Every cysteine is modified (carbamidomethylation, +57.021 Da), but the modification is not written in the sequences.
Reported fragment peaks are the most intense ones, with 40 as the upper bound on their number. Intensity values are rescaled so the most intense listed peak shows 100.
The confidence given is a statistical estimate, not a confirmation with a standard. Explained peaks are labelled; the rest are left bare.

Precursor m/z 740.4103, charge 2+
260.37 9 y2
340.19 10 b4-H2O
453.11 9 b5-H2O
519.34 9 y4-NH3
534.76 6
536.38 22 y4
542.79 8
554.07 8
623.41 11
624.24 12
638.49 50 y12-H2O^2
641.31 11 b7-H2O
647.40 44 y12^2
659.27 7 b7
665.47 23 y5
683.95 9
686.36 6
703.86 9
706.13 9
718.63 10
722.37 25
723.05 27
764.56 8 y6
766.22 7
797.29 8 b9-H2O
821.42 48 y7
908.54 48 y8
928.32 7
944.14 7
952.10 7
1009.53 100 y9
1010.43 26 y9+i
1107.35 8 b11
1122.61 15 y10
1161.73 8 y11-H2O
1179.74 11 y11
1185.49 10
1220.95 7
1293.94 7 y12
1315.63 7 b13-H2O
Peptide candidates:
1) SVNGLTSGVEYLLK (prob. 0.99)
PTMs: none
Elemental formula: C66H110N16O22
Calculated mass: 1478.7981 Da
Bonds covered: 11 of 13
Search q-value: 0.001
Protein match: Dihydrolipoyl dehydrogenase (Q04933)
Protein positions: 100-113
Organism: Trypanosoma brucei
Observed mass: 1478.806 Da
Order not fixed by the main ion series: S1-V2, L13-K14

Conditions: Origin (species): Trypanosoma brucei. Sample details: material: cell lysate; treatment: affinity pull-down with TbUMSBP2 bait; extract: high-salt eluate, SDS-PAGE gel band, tryptic digest. Proteins were digested with trypsin. Instrument: LTQ Orbitrap, CID. The fragment scans are low resolution (about ±0.5 m/z).